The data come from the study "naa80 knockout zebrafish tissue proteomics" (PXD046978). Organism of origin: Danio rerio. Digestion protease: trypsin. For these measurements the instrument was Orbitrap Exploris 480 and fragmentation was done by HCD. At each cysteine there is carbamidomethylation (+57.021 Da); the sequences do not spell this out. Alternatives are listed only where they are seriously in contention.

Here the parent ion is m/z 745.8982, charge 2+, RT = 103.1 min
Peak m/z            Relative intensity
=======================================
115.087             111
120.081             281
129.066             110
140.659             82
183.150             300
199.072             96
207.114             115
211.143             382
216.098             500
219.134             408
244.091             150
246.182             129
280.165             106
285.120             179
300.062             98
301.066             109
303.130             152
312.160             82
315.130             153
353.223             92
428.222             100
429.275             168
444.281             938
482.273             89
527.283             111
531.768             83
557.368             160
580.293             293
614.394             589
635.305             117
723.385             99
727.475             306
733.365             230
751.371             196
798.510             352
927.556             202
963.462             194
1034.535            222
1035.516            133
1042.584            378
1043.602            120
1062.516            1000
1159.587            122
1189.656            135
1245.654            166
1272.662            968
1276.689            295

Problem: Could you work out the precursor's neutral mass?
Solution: A neutral mass of 1489.782 Da follows from (m/z − 1.00728) × 2.

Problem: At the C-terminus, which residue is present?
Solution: Serine (S).

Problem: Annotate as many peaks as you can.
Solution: y2 +IS at 219.134, y4 +PL at 429.275, b2 +AG at 129.066, b3 +D at 244.091, b4 +A at 315.130, b5 +L at 428.222, b6 +V at 527.283, b8 +SH at 751.371, b10 +PD at 963.462, b11 +V at 1062.516, b11++ at 531.768, b12 +P at 1159.587, b12++ at 580.293, b13 +L at 1272.662, b8-H2O at 733.365, a3 at 216.098, a8 at 723.385, a11 at 1034.535, PL-CO internal at 183.150, PL internal at 211.143

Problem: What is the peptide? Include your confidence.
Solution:
* AGDALVSHPDVPLIS	high, 99%

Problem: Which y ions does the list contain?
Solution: y2 and y4.

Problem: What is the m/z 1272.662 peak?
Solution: m/z 1272.662: b13, the first 13 residues (AGDALVSHPDVPL), charge 1+.

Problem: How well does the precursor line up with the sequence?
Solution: Using the theoretical m/z of 745.8961, one obtains an error of +2.8 ppm.

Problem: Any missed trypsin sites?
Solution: No site was missed.